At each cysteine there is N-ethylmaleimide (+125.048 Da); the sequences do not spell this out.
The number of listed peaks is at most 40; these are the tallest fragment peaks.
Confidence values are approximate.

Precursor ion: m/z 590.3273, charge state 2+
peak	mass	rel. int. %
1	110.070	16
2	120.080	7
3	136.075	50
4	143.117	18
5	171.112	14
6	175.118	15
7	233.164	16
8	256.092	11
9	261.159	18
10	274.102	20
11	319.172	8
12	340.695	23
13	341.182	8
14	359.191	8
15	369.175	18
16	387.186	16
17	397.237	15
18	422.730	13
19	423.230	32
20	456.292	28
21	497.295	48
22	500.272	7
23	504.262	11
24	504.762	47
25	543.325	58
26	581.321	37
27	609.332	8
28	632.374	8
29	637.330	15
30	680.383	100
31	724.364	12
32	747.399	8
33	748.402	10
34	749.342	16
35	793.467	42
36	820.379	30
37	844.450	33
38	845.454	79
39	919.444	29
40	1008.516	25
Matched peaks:
- y1 +R, 175.118
- y4 +PAL, 456.292
- y5 +S, 543.325
- y6 +H, 680.383
- y6^2+, 340.695
- y7 +L, 793.467
- y7^2+, 397.237
- y9^2+ +SL, 497.295
- b3 +ADS, 274.102
- b4 +L, 387.186
- b5 +L, 500.272
- b6 +H, 637.330
- b6^2+, 319.172
- b7 +S, 724.364
- b3-18, 256.092
- b4-18, 369.175
- a4, 359.191
- a6, 609.332
- parent-18^2+, 581.321
- imm. H, 110.070
Best match: ADSLLHSPALR
Match confidence: secure
Runners-up: -
PTMs: none | Molecular formula: C51H86N16O16 | Calculated monoisotopic mass: 1178.6408 Da | Error: -0.6 ppm | Backbone bonds with an ion: 7 of 10 | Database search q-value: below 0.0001 | Observed mass: 1178.640 Da | Specificity: one end was not made by the enzyme

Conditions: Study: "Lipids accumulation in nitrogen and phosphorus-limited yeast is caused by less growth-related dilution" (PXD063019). Species listed for the study: Yarrowia lipolytica and Rhodotorula toruloides. Sample details: strain: IFO0880; material: cells; method: label-free data-dependent acquisition, Orbitrap Fusion Lumos. Enzymatic digestion was performed using trypsin. The technique used to fragment the peptides was HCD.